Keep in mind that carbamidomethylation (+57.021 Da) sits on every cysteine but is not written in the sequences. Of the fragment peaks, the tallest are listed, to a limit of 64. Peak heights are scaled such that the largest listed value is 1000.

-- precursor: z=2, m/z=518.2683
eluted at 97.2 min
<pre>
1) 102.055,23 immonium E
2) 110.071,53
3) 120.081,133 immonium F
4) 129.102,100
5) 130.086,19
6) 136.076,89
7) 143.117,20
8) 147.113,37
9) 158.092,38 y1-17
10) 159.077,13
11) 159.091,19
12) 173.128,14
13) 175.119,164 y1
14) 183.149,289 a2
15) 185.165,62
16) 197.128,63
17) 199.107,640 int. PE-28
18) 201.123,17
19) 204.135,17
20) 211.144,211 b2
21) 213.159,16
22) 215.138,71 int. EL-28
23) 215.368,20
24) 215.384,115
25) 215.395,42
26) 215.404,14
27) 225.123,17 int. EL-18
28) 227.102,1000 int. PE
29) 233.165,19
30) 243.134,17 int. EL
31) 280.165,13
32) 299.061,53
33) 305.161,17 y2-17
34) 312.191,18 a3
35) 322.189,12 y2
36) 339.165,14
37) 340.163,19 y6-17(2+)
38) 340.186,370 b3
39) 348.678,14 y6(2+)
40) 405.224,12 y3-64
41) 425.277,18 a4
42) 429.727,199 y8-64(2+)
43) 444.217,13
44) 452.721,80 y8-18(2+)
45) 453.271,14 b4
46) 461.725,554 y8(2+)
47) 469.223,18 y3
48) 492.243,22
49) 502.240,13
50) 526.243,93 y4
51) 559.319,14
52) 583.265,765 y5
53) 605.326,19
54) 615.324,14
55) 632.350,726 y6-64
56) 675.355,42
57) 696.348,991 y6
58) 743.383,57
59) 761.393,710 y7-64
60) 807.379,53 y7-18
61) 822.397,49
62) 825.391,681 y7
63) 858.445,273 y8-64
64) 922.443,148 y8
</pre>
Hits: {"LPELGGM[Oxidation]FR": "confident"}
Calculated mass: 1034.5219 Da | Cleavages seen: 8 of 8 | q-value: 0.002 | Observed mass: 1034.522 Da

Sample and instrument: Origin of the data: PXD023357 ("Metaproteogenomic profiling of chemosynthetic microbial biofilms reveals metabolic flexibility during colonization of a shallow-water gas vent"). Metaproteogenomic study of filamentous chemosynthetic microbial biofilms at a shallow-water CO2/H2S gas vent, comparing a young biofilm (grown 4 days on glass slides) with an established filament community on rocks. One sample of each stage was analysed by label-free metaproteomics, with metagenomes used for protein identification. Sample details: organism: microbial mat metagenome (Epsilon- and Gammaproteobacteria); material: filamentous microbial biofilm; setting: shallow-water marine gas vent, about 3 m depth; extract: total protein, Laemmli buffer and urea, in-gel trypsin digest; method: label-free nanoLC-MS/MS, C18, Q Exactive HF, data-dependent acquisition. Digested with trypsin.